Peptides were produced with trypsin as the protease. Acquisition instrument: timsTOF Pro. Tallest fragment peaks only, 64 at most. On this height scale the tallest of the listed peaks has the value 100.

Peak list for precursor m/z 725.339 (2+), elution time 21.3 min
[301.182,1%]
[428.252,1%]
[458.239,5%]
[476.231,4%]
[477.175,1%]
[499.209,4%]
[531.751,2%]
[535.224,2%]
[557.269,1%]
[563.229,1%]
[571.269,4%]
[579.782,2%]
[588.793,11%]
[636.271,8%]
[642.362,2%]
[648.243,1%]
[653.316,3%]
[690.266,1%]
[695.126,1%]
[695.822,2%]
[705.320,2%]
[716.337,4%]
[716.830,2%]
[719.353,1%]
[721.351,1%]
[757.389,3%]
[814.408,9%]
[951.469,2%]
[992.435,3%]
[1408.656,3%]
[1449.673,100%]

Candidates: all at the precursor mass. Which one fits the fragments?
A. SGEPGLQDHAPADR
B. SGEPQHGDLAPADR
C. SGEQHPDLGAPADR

Select B (SGEPQHGDLAPADR).

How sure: confident, 99%
Annotation: p 1449.67; y11^2+ 588.79; y8 814.41; b6 636.27; y4 458.24; y9^2+ 476.23; b5 499.21; p-H2O^2+ 716.34; y12^2+ 653.32; y7 757.39; b10 992.44; y6 642.36; y9 951.47; y10-NH3^2+ 531.75; p-NH3^2+ 716.83; y11-H2O^2+ 579.78; int PQHGD 535.22